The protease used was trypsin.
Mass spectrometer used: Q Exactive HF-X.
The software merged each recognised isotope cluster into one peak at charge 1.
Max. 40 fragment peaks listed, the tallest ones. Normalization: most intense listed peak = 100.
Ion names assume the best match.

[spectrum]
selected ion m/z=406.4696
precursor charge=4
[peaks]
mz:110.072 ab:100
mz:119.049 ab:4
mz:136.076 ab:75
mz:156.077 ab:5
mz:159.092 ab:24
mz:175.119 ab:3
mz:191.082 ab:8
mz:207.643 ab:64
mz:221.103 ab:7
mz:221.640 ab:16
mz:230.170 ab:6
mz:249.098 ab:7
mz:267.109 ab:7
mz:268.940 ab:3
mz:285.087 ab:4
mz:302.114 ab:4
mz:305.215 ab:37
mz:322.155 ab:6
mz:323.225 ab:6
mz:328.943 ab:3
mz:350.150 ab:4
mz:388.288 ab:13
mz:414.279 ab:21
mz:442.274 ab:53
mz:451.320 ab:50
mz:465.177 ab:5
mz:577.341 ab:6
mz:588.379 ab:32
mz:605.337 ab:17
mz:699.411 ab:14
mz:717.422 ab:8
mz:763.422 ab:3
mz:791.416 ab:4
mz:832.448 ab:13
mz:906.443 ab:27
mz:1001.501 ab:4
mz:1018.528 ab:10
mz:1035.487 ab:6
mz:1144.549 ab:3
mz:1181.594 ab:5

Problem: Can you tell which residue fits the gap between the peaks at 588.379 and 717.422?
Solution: Difference 129.043, in line with glutamate (E) (residue mass 129.043).

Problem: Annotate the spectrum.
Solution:
- y1 +K[TMTpro], 451.320
- y2 +H, 588.379
- y3 +E, 717.422
- y4 +D, 832.448
- y5 +W, 1018.528
- y6 +Y, 1181.594
- b1 +[TMTpro]-H, 442.274
- b1++, 221.640
- b2 +Y, 605.337
- b3 +W, 791.416
- b4 +D, 906.443
- b5 +E, 1035.487
- y3-H2O, 699.411
- y5-NH3, 1001.501
- a1, 414.279
- a2, 577.341
- a3, 763.422
- int EH-H2O, 249.098
- int EH, 267.109
- int WD, 302.114
- int YW-CO, 322.155
- int YW, 350.150
- int YWD, 465.177
- H immonium, 110.072
- Y immonium, 136.076
- W immonium, 159.092
- tag ion, 305.215

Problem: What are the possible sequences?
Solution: [TMTpro]-HYWDEHK[TMTpro]
Match confidence: 99%
Other contenders: none

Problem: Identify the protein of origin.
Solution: RING-type E3 ubiquitin transferase (LOC103053241, A0A9F5J7K9), residues 568 to 574.

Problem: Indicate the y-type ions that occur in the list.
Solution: y1, y2, y3, y4, y5 and y6.